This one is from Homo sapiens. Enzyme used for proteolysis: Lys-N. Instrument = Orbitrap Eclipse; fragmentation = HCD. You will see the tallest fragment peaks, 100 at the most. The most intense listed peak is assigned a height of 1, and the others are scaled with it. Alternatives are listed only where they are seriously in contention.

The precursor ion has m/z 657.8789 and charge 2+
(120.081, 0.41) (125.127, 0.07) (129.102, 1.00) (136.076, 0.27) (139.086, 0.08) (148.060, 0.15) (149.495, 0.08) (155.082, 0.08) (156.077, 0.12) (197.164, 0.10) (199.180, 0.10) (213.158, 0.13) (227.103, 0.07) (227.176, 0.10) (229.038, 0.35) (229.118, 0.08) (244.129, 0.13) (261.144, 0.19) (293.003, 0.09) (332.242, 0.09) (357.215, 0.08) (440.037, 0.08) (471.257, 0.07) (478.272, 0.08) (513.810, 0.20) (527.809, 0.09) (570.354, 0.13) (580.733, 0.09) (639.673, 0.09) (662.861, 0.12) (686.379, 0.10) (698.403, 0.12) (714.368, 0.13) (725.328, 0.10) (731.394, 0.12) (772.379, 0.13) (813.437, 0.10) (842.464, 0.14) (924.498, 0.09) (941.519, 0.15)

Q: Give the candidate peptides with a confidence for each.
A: {"KDLEEVKVLLE": 0.99}

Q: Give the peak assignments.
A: y1 (148.060), y2 (261.144), b2 (244.129), b3 (357.215), b6 (714.368), b7 (842.464), b8 (941.519), b9²⁺ (527.809), y8-NH3²⁺ (471.257), b2-NH3 (227.103), b8-NH3 (924.498)